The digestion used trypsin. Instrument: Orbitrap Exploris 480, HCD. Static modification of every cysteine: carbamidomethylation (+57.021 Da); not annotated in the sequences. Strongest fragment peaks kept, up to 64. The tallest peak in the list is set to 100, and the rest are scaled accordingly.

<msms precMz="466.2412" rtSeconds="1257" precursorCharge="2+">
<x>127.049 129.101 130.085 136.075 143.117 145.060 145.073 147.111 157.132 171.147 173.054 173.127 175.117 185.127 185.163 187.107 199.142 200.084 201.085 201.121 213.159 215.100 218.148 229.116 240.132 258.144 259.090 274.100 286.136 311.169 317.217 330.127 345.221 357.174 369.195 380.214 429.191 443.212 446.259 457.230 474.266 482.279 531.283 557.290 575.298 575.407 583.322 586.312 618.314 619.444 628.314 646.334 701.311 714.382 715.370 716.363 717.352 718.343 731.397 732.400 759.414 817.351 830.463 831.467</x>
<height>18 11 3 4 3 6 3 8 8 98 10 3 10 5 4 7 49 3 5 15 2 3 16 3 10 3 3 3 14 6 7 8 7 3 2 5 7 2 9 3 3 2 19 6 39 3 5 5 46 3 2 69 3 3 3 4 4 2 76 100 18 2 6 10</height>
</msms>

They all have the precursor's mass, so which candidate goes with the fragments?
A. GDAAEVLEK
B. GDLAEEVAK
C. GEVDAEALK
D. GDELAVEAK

Answer: B

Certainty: 0.99
Fragment matches: 147.111 is y1 | 218.148 is y2 | 317.217 is y3 | 446.259 is y4 | 575.298 is y5 | 646.334 is y6 | 759.414 is y7 | 380.214 is y7++ | 173.054 is b2 | 286.136 is b3 | 357.174 is b4 | 129.101 is y1-H2O | 130.085 is y1-NH3 | 201.121 is y2-NH3 | 557.290 is y5-H2O | 145.060 is a2 | 258.144 is a3 | 457.230 is parent-H2O++ | 330.127 is int. AEE | 429.191 is int. DLAE | 443.212 is int. LAEE